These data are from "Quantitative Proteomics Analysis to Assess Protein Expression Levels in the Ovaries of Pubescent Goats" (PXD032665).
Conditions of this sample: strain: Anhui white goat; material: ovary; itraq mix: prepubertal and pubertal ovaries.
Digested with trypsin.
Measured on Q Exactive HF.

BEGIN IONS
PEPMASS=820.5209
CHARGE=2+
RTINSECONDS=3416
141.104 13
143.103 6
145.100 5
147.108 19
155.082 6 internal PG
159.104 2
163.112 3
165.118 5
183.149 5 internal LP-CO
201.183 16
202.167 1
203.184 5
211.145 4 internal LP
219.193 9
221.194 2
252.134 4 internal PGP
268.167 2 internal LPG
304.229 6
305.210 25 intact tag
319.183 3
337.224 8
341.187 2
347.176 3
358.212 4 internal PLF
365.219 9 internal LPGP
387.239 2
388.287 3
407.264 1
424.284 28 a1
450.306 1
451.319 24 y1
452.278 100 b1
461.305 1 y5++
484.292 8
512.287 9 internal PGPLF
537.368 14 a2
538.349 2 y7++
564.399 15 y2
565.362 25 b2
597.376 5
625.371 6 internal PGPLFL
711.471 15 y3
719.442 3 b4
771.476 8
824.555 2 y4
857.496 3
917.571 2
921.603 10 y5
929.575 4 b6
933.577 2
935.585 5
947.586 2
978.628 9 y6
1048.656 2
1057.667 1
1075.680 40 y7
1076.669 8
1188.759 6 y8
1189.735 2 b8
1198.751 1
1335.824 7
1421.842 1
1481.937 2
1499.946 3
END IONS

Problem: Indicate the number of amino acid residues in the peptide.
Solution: The peptide has 9 residues.

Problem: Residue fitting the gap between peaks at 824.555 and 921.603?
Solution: The peaks are 97.048 apart, matching proline (P) with residue mass 97.053.

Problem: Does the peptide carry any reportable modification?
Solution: Yes, list an iTRAQ 8-plex tag on the N-terminus and an iTRAQ 8-plex tag on K9.

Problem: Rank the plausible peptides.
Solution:
#1 [+304.2054]-FLPGPLFLK[+304.2054], probability 99%

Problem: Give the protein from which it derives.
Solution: glutathione transferase (LOC102189813, A0A452FUE4), residues 216 to 224.